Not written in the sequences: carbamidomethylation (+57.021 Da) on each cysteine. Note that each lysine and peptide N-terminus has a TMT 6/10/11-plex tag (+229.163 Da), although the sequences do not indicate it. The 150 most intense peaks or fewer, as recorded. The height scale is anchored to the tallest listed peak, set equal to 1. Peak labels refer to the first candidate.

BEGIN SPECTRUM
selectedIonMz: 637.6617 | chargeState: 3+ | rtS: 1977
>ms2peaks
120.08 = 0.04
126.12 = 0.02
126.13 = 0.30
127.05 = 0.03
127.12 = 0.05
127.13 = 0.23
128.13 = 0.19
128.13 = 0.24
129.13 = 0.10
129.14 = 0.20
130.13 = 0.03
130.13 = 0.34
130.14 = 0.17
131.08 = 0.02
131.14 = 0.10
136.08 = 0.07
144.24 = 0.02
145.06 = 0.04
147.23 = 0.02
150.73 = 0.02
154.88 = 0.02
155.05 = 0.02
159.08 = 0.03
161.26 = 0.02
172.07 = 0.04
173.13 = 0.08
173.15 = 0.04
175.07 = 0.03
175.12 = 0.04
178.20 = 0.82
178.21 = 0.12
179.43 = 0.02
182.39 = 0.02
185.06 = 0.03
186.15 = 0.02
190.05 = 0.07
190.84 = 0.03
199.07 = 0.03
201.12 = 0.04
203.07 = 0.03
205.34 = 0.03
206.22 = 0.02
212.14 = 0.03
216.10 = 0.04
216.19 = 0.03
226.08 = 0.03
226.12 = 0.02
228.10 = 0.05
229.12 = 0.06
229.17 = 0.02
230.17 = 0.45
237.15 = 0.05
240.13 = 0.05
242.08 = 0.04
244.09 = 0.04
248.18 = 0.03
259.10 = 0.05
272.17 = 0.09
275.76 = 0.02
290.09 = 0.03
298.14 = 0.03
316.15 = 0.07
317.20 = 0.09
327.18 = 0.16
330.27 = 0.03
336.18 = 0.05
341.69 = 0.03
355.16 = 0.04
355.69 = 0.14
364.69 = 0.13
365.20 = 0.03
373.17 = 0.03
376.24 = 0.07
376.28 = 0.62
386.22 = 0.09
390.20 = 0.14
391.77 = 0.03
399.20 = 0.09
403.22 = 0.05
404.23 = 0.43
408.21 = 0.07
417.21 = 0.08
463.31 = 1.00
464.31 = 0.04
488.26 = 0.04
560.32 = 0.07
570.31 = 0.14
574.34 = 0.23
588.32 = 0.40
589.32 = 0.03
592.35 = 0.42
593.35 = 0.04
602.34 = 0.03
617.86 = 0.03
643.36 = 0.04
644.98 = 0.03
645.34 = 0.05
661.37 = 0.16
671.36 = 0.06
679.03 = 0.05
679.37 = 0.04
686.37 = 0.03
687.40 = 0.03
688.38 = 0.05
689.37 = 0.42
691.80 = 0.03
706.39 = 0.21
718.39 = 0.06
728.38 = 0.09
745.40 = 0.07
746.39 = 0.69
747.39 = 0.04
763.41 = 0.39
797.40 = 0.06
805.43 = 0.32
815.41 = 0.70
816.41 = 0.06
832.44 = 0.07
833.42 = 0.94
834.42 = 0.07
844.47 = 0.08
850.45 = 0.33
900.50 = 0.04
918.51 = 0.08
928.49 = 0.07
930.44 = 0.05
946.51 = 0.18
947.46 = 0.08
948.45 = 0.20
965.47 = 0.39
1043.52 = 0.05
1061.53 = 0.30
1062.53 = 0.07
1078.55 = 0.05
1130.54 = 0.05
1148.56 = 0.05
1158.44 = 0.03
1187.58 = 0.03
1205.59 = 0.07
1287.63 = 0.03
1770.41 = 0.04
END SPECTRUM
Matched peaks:
  376.28 y1 +K
  463.31 y2 +S
  592.35 y3 +E
  706.39 y4 +N
  763.41 y5 +G
  850.45 y6 +S
  965.47 y7 +D
  1078.55 y8 +L
  317.20 b1 +S
  404.23 b2 +S
  588.32 b4 +PS
  689.37 b5 +T
  746.39 b6 +G
  833.42 b7 +S
  946.51 b8 +L
  1061.53 b9 +D
  1148.56 b10 +S
  1205.59 b11 +G
  574.34 y3-H2O
  688.38 y4-H2O
  745.40 y5-H2O
  832.44 y6-H2O
  417.21 y6-NH3²⁺
  947.46 y7-H2O
  948.45 y7-NH3
  386.22 b2-H2O
  570.31 b4-H2O
  671.36 b5-H2O
  728.38 b6-H2O
  815.41 b7-H2O
  928.49 b8-H2O
  1043.52 b9-H2O
  1130.54 b10-H2O
  1187.58 b11-H2O
  376.24 a2
  560.32 a4
  661.37 a5
  718.39 a6
  805.43 a7
  918.51 a8
  127.05 int(GS-H2O)
  131.08 int(TG-CO)
  145.06 int(GS)
  159.08 int(TG)
  172.07 int(GN)
  173.13 int(SL-CO)
  175.07 int(DS-CO)
  185.06 int(DS-H2O)
  201.12 int(SL)
  203.07 int(DS)
  216.10 int(NE-CO)
  226.08 int(NE-H2O)
  229.12 int(LD)
  244.09 int(NE)
  259.10 int(SGN)
  298.14 int(SLD-H2O)
  316.15 int(SLD)
  373.17 int(SPST)
  230.17 whole tag
  126.12 reporter ion
  126.13 reporter ion
  127.12 reporter ion
  127.13 reporter ion
  128.13 reporter ion
  128.13 reporter ion
  129.13 reporter ion
  129.14 reporter ion
  130.13 reporter ion
  130.13 reporter ion
  130.14 reporter ion
  131.14 reporter ion
  464.31 y2 iso1
  593.35 y3 iso1
  747.39 b6 iso1
  816.41 b7-H2O iso1
  834.42 b7 iso1
  1062.53 b9 iso1
Best candidate: SSPSTGSLDSGNESK
Est. probability: 0.99
Modified residues: only the fixed ones | Chemical formula: C72[13C]8H133N19[15N]2O32 | Monoisotopic mass: 1909.9635 Da | Mass error: -0.1 ppm | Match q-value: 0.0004 | Taxon: Mus musculus | Order not shown by the fragments: P3-S4

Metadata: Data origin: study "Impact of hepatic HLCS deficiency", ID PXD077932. The sample was taken from Mus musculus. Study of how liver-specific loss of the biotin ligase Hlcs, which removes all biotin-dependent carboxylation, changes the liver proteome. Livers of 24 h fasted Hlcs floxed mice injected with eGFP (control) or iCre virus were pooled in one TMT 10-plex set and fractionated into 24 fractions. Sample conditions: run type: fraction series; material: liver; genotype: Hlcs floxed; time: 24 h fasted; tmt mix: eGFP-injected control and iCre-injected Hlcs liver knockout; fraction: 20. Proteins were digested with trypsin. Mass spectrometer Orbitrap Fusion Lumos, fragmentation HCD.